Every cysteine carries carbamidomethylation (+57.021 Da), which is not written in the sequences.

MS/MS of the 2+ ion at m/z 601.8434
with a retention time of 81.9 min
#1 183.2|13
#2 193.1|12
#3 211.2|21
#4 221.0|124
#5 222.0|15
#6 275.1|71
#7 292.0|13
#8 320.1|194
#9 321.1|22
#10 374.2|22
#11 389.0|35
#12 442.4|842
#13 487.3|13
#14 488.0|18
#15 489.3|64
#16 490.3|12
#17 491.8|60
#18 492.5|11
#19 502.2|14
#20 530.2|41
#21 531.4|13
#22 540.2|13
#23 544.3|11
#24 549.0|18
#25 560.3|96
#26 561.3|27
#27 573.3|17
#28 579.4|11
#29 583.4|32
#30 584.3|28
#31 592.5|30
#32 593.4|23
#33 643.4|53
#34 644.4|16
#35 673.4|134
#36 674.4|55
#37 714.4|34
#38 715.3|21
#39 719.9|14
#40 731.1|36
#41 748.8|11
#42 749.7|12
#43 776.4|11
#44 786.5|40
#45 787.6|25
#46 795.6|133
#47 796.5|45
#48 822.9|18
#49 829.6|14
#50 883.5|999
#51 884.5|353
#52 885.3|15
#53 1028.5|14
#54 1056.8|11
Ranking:
1. YGVPIIADGGIK, confident
Mods: none | Formula: C56H91N13O16 | Calculated mass: 1201.6707 Da | Error: +1.3 ppm | Protein match: Inosine-5'-monophosphate dehydrogenase (guaB, A0A7V9ZA86) | Position in protein: 334-345 | Protein's organism: Thermaerobacillus caldiproteolyticus | Order not shown by the fragments: Y1-G2, G9-K12
Assigned peaks: 221.0 is b2, 320.1 is b3, 374.2 is y4, 442.4 is y9^2, 489.3 is y5, 490.3 is y5+i, 491.8 is y10^2, 530.2 is b5, 531.4 is b5+i, 560.3 is y6, 561.3 is y6+i, 643.4 is b6, 644.4 is b6+i, 673.4 is y7, 674.4 is y7+i, 714.4 is b7, 786.5 is y8, 787.6 is y8+i, 883.5 is y9, 884.5 is y9+i

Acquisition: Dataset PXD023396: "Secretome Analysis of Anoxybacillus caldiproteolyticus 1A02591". The sample is from Thermaerobacillus caldiproteolyticus. The peptides result from digestion with trypsin. Mass spectrometer LTQ Orbitrap Elite, fragmentation CID. Low-resolution MS/MS; allow 0.5 m/z on fragment masses.